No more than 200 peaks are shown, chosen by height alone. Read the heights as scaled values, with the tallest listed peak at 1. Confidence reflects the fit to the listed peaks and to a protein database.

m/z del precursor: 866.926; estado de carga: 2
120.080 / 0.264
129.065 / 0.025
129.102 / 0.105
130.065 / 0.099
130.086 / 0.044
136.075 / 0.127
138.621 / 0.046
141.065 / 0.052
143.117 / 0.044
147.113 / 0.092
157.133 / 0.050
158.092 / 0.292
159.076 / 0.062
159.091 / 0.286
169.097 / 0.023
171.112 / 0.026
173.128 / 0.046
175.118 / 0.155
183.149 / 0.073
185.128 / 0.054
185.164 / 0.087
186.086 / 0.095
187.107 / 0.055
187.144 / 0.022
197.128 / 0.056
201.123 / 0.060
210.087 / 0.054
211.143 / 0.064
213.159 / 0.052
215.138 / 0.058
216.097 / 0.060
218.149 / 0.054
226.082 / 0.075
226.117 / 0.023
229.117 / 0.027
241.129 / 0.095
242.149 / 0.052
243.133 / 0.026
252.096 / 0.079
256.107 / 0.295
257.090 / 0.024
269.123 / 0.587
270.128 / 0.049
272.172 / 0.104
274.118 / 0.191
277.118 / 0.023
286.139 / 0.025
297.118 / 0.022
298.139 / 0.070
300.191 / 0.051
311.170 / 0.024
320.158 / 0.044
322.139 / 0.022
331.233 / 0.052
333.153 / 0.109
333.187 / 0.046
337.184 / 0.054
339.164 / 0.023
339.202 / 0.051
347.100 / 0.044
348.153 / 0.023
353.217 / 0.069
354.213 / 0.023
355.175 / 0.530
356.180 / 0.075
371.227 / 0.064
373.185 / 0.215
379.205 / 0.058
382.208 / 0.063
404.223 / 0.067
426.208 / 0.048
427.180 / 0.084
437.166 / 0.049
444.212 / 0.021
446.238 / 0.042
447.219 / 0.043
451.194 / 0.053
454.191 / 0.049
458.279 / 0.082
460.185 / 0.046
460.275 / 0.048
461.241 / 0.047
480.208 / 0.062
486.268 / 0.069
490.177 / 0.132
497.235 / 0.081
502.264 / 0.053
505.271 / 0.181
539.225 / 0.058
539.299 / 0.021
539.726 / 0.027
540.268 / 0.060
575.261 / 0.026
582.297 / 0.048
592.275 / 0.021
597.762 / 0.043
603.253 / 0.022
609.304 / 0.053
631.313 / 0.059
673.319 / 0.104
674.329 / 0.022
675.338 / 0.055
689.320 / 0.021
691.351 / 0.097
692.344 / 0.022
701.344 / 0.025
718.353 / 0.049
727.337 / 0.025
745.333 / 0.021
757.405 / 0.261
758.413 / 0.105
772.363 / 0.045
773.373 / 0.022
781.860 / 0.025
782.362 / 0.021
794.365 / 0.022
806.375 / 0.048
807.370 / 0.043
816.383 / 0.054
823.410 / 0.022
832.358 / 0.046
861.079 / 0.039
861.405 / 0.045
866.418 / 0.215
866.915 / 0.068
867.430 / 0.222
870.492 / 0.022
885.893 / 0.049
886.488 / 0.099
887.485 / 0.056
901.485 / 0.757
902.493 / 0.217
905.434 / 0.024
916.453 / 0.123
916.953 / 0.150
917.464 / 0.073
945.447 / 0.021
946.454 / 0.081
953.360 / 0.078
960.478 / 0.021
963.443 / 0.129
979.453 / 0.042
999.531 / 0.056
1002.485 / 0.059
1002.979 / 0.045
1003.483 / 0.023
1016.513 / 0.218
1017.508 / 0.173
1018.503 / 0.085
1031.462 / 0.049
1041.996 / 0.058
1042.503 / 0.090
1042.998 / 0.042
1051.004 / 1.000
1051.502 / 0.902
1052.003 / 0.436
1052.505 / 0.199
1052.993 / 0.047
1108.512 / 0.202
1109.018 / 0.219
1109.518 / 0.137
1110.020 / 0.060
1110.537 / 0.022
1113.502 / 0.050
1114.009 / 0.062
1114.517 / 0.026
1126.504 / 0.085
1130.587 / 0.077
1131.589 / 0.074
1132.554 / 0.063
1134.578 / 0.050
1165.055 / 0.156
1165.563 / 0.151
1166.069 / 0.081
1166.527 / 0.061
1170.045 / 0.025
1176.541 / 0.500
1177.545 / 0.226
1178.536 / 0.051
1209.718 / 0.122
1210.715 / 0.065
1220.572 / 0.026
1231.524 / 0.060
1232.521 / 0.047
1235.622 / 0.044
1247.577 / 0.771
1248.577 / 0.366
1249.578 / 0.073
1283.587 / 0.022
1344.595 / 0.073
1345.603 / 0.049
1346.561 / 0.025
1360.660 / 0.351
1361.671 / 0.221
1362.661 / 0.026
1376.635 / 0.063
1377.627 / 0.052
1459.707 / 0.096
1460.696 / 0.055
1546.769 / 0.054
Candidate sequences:
- WSVIAC(cam)DPLWTASAR	99%
Calculated monoisotopic mass: 1731.8403 Da
Explained intensity: 37%
Bond coverage: 12 of 14
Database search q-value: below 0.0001
Observed mass: 1731.837 Da
Stretches of unproven order: P8-L9, S13-A14
What each peak is: 141.065 internal AS-H2O; 157.133 internal IA-CO; 158.092 y1-NH3; 159.076 internal AS; 159.091 Imm-W; 169.097 internal SV-H2O; 175.118 y1; 183.149 internal PL-CO; 185.128 internal IA; 185.164 internal VI-CO; 187.107 internal SV; 211.143 internal PL; 213.159 internal VI; 256.107 b2-H2O; 274.118 b2; 300.191 internal SVI; 333.187 y3; 347.100 internal AC(cam)D; 355.175 b3-H2O; 356.180 b3-H2O iso1; 371.227 internal SVIA; 373.185 b3; 404.223 y4; 460.185 internal IAC(cam)D; 486.268 b4; 505.271 y5; 539.299 b5-H2O; 691.351 y6; 832.358 b7; 901.485 y8; 902.493 y8 iso1; 1016.513 y9; 1017.508 y9 iso1; 1018.503 y9 iso2; 1042.503 b9; 1176.541 y10; 1177.545 y10 iso1; 1247.577 y11; 1248.577 y11 iso1; 1249.578 y11 iso2; 1360.660 y12; 1361.671 y12 iso1; 1546.769 y14

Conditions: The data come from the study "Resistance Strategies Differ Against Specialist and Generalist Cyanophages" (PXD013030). Sample details: organism: Synechococcus; treatment: cyanophage infection. The enzyme used for digestion was trypsin. The spectra come from Q Exactive, and fragmentation was by HCD.